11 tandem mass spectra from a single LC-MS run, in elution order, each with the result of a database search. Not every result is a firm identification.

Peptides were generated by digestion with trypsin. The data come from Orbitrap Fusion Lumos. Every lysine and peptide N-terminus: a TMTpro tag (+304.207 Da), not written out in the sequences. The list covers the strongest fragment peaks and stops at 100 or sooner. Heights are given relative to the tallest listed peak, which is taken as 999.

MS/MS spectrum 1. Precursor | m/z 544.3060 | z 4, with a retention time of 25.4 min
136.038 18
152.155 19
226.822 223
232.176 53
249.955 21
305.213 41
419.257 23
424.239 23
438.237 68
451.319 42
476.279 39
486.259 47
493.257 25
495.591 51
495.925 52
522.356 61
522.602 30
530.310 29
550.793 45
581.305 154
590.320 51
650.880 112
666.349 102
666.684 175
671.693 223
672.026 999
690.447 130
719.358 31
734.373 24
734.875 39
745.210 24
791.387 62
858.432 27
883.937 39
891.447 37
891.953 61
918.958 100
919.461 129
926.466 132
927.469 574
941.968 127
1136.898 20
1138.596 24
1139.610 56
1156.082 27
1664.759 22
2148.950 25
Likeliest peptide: GGGNERPQNNRPAAK, 90%
Calculated monoisotopic mass: 2173.1961 Da
Share of listed intensity explained: 16%
Measured neutral mass: 2173.195 Da
Fragment ions:
tag ion 305.213
b2 419.257
b6^2+ 438.237
y1 451.319
b3 476.279
b11^3+ 495.591
b11^3+ M+1 495.925
y2 522.356
b8^2+ 550.793
b4 590.320
y4 690.447
b5 719.358
b11-17^2+ 734.373
b11-17^2+ M+1 734.875
b6-17 858.432

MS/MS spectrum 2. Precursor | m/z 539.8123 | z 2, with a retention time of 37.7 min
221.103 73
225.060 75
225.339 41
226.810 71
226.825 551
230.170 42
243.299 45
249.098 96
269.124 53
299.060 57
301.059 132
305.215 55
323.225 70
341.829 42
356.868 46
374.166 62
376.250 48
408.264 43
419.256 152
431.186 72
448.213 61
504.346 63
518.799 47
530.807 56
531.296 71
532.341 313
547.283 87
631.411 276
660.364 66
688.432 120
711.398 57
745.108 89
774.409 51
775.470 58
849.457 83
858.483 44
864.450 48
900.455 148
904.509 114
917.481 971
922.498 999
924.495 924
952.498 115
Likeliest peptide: NLVGSQ(deam)R, 98%
Calculated monoisotopic mass: 1077.6103 Da
Share of listed intensity explained: 24%
Measured neutral mass: 1077.610 Da
Fragment ions:
tag ion 305.215
y3-17 374.166
b1 419.256
y4-17 431.186
y4 448.213
a2 504.346
p-18^2+ 530.807
p-17^2+ 531.296
b2 532.341
y5 547.283
b3 631.411
y6 660.364
b4 688.432
b5 775.470
b6 904.509

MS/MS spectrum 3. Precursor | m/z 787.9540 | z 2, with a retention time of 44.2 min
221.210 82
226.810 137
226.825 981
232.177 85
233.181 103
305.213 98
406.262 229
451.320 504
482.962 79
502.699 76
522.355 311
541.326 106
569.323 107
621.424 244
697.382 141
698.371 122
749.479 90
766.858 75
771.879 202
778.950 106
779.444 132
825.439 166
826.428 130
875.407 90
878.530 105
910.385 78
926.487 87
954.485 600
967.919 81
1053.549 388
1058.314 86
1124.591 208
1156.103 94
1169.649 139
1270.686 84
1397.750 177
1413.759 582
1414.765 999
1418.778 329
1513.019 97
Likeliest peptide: TYQQ(deam)QVAK, 90%; or TYQQQ(deam)VAK, 5%
Calculated monoisotopic mass: 1573.8961 Da
Share of listed intensity explained: 44%
Measured neutral mass: 1573.893 Da
Fragment ions under the best match:
tag ion 305.213
b1 406.262
y1 451.320
y2 522.355
a2 541.326
b2 569.323
y3 621.424
b3 697.382
y4 749.479
p-18^2+ 778.950
p-17^2+ 779.444
b4 826.428
y5 878.530
a5 926.487
b5 954.485
b6 1053.549
b7 1124.591
y7 1169.649

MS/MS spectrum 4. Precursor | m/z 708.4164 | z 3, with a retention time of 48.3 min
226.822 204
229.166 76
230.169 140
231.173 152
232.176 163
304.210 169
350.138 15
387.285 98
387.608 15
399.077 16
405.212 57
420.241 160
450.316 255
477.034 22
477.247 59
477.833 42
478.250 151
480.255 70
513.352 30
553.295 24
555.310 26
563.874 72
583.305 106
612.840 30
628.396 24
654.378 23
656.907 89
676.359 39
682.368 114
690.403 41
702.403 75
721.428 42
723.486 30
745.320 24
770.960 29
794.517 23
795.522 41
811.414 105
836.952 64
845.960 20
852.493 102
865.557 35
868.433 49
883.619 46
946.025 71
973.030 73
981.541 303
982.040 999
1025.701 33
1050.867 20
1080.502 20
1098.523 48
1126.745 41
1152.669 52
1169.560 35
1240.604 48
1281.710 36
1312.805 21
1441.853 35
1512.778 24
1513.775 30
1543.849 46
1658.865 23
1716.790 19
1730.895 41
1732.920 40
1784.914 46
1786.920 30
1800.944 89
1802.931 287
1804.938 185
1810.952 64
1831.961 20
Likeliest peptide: DYVEGETAAKK, 90%
Calculated monoisotopic mass: 2122.2092 Da
Share of listed intensity explained: 25%
Measured neutral mass: 2122.227 Da
Fragment ions:
b1 420.241
y3^2+ 477.833
y4^2+ 513.352
a2 555.310
y5^2+ 563.874
b2 583.305
y6^2+ 628.396
a3 654.378
y7^2+ 656.907
b3 682.368
p-18^3+ 702.403
y8^2+ 721.428
y9^2+ 770.960
b4 811.414
b10^2+ 836.952
y10^2+ 852.493
b5 868.433
y2 883.619
y4 1025.701
b7-18 1080.502
b7 1098.523
y5 1126.745
b8 1169.560
b9 1240.604
y7 1312.805
y8 1441.853

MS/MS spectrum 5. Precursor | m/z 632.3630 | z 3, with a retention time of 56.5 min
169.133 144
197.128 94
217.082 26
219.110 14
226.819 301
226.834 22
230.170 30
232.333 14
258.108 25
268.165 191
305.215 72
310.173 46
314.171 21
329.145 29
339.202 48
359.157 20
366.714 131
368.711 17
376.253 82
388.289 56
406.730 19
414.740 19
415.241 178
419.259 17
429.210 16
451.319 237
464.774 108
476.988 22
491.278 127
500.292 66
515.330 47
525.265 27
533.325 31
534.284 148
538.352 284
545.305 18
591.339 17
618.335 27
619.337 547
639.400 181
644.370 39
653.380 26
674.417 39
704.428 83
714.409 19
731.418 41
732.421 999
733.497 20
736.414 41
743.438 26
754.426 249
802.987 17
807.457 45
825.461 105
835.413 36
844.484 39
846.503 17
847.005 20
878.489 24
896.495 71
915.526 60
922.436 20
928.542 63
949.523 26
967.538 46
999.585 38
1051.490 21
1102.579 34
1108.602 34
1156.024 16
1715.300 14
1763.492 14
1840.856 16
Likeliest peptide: AN(deam)QLPVAAADTSK, 98%
Calculated monoisotopic mass: 1894.0657 Da
Share of listed intensity explained: 68%
Measured neutral mass: 1894.067 Da
Fragment ions:
internal PV-28 169.133
internal PV 197.128
internal DT 217.082
internal AAD 258.108
internal PVA 268.165
tag ion 305.215
internal AAAD 329.145
internal QLP 339.202
internal AADT 359.157
y4-18^2+ 368.711
b1 376.253
y1 451.319
b2 491.278
internal PVAAAD 525.265
y2 538.352
a3 591.339
b3 619.337
y3 639.400
a4 704.428
b4-18 714.409
b4 732.421
y4-18 736.414
y4 754.426
y5-18 807.457
y5 825.461
y6-18 878.489
y6 896.495
b6 928.542
y7-18 949.523
y7 967.538
b7 999.585

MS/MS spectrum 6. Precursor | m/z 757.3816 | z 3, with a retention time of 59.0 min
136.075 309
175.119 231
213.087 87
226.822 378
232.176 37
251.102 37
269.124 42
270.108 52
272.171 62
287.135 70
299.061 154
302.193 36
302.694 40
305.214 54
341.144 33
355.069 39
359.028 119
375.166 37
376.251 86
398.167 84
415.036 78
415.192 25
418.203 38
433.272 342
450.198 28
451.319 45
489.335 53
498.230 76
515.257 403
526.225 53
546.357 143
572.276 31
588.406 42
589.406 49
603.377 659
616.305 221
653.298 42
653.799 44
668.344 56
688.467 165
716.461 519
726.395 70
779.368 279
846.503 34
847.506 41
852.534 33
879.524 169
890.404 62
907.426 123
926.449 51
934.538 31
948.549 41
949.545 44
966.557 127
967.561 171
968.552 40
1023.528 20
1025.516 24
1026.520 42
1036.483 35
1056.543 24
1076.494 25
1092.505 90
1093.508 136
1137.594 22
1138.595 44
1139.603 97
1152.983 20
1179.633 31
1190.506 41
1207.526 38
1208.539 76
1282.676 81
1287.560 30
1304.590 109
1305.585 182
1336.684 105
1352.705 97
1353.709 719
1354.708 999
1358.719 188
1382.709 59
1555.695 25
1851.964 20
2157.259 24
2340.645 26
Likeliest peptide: QIGIYSPN(deam)GQQYTPQDR, 55%; or QIGIYSPNGQ(deam)QYTPQDR, 45%
Measured neutral mass: 2269.123 Da
Fragment ions under the best match:
imm(Y) 136.075
y1 175.119
internal PN(deam) 213.087
internal YS 251.102
internal PN(deam)G 270.108
tag ion 305.214
internal PQD 341.144
internal PN(deam)GQ 398.167
y3 418.203
b1 433.272
y4-17 498.230
y4 515.257
internal PN(deam)GQQ 526.225
b2 546.357
b3 603.377
y5 616.305
a4 688.467
b4 716.461
y6 779.368
b5 879.524
y7-17 890.404
y7 907.426
b6-18 948.549
b6-18 M+1 949.545
b6 966.557
y9 1092.505
y10-17 1190.506
y10 1207.526
y11-17 1287.560
y11 1304.590

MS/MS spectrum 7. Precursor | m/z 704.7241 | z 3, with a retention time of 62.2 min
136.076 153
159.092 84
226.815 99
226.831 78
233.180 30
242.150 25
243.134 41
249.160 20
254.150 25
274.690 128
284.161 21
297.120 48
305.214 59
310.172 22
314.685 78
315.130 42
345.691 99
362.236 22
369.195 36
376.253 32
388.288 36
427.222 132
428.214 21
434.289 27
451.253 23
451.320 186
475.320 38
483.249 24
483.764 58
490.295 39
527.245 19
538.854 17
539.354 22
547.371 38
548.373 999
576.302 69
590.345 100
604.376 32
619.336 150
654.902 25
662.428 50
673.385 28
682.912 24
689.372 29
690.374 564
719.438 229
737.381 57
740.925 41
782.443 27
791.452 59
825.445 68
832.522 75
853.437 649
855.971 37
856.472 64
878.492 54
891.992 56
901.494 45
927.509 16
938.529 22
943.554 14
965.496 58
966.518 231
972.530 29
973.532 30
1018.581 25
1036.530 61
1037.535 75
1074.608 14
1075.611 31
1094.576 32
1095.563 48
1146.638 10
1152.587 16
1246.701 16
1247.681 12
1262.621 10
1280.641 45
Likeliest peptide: ANEAYLQGQ(deam)LGNPK, 60%; or ANEAYLQ(deam)GQLGNPK, 35%
Measured neutral mass: 2111.150 Da
Fragment ions under the best match:
imm(Y) 136.076
internal LQ 242.150
internal Q(deam)L 243.134
y2^2+ 274.690
internal NEA-18 297.120
tag ion 305.214
internal NEA 315.130
b1 376.253
internal LQGQ(deam) 428.214
y1-17 434.289
y1 451.320
b2 490.295
y2 548.373
b3 619.336
b4 690.374
y4 719.438
a5 825.445
y5 832.522
b5 853.437
a6 938.529
b6 966.518
y7 1018.581
b7 1094.576
y8 1146.638
b9-18 1262.621
b9 1280.641

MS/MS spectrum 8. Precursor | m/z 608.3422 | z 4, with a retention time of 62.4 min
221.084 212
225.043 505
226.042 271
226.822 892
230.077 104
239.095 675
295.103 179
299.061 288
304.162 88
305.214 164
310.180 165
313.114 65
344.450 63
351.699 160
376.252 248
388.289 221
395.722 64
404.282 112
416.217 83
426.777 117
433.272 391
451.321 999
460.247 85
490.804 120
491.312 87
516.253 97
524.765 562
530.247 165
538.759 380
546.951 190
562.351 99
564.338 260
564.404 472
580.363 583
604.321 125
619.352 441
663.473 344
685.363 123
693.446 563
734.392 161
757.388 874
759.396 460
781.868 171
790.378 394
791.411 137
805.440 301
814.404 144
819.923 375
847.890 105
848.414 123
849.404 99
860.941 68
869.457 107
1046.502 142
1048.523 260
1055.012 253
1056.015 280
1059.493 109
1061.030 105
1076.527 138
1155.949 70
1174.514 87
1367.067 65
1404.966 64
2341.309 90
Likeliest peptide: AGWN(deam)DADKNGVLEK, 50%; or AGWNDADKN(deam)GVLEK, 35%
Measured neutral mass: 2429.340 Da
Fragment ions under the best match:
tag ion 305.214
b1 376.252
b2 433.272
y1 451.321
y2-18 562.351
y2 580.363
b3 619.352
y3 693.446
b9^2+ 791.411
b10^2+ 819.923
b5 849.404
b11-17^2+ 860.941
b11^2+ 869.457

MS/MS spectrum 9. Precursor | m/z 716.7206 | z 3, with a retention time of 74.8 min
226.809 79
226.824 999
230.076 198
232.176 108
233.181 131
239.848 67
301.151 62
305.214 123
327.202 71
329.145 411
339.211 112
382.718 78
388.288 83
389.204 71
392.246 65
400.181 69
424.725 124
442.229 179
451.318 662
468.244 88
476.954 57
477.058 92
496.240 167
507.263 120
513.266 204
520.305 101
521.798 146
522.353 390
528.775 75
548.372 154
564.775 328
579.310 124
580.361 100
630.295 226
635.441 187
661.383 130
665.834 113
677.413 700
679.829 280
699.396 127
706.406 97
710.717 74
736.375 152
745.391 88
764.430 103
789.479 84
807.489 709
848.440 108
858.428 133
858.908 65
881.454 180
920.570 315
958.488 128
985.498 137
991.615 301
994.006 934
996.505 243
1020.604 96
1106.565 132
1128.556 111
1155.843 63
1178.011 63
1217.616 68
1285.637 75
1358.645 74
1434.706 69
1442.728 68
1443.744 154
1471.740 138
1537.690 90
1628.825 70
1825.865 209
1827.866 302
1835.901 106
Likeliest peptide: SGASVGIDDMVIPEK plus a sodium ion in place of a proton (+21.982 Da), site not determined, 90%
Measured neutral mass: 2147.140 Da
Fragment ions:
tag ion 305.214
y3^2+ 339.211
b1 392.246
y1 451.318
b3 520.305
y2 580.361
y3 677.413
b5 706.406
p-18^3+ 710.717
y6 1020.604
b9 1128.556
b11 1358.645
y10 1442.728
a12 1443.744
b12 1471.740
y12 1628.825

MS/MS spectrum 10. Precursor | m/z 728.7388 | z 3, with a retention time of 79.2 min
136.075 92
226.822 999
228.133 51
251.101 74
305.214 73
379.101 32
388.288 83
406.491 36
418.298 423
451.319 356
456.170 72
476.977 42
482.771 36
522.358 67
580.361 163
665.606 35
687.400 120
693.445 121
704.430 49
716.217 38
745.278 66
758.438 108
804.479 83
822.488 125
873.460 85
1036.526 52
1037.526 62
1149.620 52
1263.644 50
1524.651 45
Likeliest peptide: IPGDAN(deam)YLNVELEK, 99%
Calculated monoisotopic mass: 2183.1971 Da
Share of listed intensity explained: 57%
Measured neutral mass: 2183.195 Da
Fragment ions:
imm(Y) 136.075
internal LN 228.133
tag ion 305.214
b1 418.298
y1 451.319
internal PGDAN(deam) 456.170
y2 580.361
b4 687.400
y3 693.445
b5 758.438
y4-18 804.479
y4 822.488
b6 873.460
b7 1036.526
b7 M+1 1037.526
b8 1149.620
b9 1263.644

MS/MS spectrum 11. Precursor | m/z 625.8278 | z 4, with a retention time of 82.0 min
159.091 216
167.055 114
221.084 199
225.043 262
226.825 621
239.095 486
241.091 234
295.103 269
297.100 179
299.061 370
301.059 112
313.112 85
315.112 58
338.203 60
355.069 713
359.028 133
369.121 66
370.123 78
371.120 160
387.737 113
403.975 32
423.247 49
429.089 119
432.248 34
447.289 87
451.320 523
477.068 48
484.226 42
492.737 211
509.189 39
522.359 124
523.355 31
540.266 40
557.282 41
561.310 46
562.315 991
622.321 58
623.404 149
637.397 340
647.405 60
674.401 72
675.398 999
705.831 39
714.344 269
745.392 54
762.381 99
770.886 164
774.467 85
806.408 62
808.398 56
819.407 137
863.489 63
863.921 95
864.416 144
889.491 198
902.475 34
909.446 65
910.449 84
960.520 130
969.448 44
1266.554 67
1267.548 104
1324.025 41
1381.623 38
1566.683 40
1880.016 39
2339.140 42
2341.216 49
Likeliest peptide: AADLVDALGQENNPEWK with a sodium ion in place of a proton (+21.982 Da); the site is not settled, 90%
Measured neutral mass: 2499.282 Da
Fragment ions:
imm(W) 159.091
y4-18^2+ 423.247
y4^2+ 432.248
b2 447.289
y1 451.320
b3 562.315
y2 637.397
a4 647.405
b4 675.398
y9-17^2+ 705.831
y9^2+ 714.344
y10-17^2+ 762.381
y10^2+ 770.886
b5 774.467
y11^2+ 806.408
y4 863.489
y12^2+ 863.921
y12^2+ M+1 864.416
b6 889.491
b7 960.520